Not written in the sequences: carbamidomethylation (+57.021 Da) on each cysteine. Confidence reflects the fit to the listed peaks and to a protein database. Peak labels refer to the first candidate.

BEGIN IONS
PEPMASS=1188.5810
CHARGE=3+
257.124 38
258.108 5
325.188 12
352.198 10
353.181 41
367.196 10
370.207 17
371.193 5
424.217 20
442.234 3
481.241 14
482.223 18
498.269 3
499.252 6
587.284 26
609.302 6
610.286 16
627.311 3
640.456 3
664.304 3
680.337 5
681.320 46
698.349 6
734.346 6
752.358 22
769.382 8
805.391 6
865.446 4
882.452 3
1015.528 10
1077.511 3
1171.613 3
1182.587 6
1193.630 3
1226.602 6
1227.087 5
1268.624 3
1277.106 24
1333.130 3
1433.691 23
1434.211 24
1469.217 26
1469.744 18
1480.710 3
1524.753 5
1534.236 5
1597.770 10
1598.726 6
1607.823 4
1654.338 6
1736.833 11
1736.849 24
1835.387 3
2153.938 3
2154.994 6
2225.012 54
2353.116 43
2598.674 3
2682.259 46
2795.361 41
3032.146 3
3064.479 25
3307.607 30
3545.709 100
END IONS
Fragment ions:
m/z 257.124: b2
m/z 258.108: internal-EQ
m/z 352.198: b3-18
m/z 353.181: b3-17
m/z 367.196: y3
m/z 370.207: b3
m/z 371.193: internal-QLE
m/z 424.217: y4
m/z 481.241: b4-18
m/z 482.223: b4-17
m/z 499.252: b4
m/z 587.284: y5
m/z 609.302: b5-18
m/z 610.286: b5-17
m/z 627.311: b5
m/z 680.337: b6-18
m/z 681.320: b6-17
m/z 698.349: b6
m/z 734.346: y6
m/z 752.358: b7-17
m/z 769.382: b7
m/z 805.391: y7
m/z 865.446: b8-17
m/z 882.452: b8
m/z 1015.528: y9
m/z 1077.511: y18(2+)
m/z 1171.613: y10
m/z 1182.587: precursor-18(3+)
m/z 1193.630: b11-18
m/z 1226.602: y21(2+)
m/z 1268.624: y22-17(2+)
m/z 1277.106: y22(2+)
m/z 1333.130: y23-17(2+)
m/z 1433.691: y25(2+)
m/z 1469.217: y26(2+)
m/z 1480.710: b26-17(2+)
m/z 1524.753: y27-17(2+)
m/z 1597.770: y28(2+)
m/z 1607.823: y13
m/z 1654.338: y29(2+)
m/z 1736.849: y14
m/z 2153.938: y18
m/z 2225.012: y19
m/z 2353.116: y20
m/z 2682.259: y23
m/z 2795.361: y24
m/z 3307.607: y29
Call: QQLEQAAIETVKANGMDECYIRPIAFYGYGK
Match probability: 99%
Elemental formula: C158H243N41O49S2; Calculated mass: 3562.7225 Da; Error: -0.4 ppm; Intensity explained: 76%; Observed mass: 3562.721 Da; Residues whose order the peaks leave open: N14-D17, C19-I21, P23-I24, Y29-K31

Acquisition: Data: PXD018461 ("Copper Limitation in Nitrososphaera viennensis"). Species sampled: Nitrososphaera viennensis EN76. Digestion of the proteins employed trypsin. Instrument | Q Exactive Plus. Note that fragments of known charge are reported as if singly charged.